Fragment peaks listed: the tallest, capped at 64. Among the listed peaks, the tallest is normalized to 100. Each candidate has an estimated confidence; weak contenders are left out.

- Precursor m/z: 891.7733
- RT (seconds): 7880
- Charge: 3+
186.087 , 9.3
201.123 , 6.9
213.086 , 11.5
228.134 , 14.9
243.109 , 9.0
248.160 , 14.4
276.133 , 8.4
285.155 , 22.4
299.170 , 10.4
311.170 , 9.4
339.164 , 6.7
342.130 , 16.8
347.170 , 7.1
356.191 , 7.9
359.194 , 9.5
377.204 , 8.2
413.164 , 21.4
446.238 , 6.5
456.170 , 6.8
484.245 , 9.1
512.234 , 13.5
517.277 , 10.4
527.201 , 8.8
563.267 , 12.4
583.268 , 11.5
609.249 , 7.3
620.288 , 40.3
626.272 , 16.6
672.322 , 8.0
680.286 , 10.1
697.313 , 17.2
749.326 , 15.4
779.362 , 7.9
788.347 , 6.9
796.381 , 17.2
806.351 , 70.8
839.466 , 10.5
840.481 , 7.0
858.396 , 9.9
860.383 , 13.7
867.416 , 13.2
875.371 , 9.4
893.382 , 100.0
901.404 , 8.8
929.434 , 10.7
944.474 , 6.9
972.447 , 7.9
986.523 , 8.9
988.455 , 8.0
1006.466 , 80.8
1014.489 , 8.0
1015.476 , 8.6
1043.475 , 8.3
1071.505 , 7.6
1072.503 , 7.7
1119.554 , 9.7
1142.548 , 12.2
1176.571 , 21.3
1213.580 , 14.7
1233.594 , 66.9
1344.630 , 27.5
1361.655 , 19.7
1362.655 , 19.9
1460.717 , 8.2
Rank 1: GINPDEAVAFGAAVQGGILSGEGGEETK (prob. 0.99)
Monoisotopic mass: 2672.2930 Da; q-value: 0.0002; Protein match: Uncharacterized protein (PANT1444_LOCUS8548, A0A7S0EII7); Observed mass: 2672.298 Da
Annotated peaks:
  248.160 y2
  377.204 y3
  563.267 y5
  620.288 y6
  749.326 y7
  806.351 y8
  893.382 y9
  1006.466 y10
  1119.554 y11
  1176.571 y12
  1233.594 y13
  1361.655 y14
  1460.717 y15
  285.155 b3
  626.272 b6
  697.313 b7
  796.381 b8
  867.416 b9
  1014.489 b10
  1071.505 b11
  1142.548 b12
  1213.580 b13
  359.194 y3-H2O
  788.347 y8-H2O
  875.371 y9-H2O
  988.455 y10-H2O
  1344.630 y14-NH3
  672.322 y14-H2O²⁺
  609.249 b6-NH3
  680.286 b7-NH3
  779.362 b8-NH3
  186.087 int(QG)
  201.123 int(LS)
  213.086 int(PD)
  228.134 int(IN)
  243.109 int(QGG)
  276.133 int(AFG)
  299.170 int(AVQ)
  342.130 int(PDE)
  347.170 int(AFGA)
  356.191 int(AVQG)
  413.164 int(PDEA)
  456.170 int(NPDE)
  512.234 int(PDEAV)
  583.268 int(PDEAVA)
  1072.503 b11 13C
  1362.655 y14 13C

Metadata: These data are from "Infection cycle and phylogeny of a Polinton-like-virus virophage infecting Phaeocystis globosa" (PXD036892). The sample: method: Q Exactive HF. Enzyme: trypsin. Fragmented using HCD.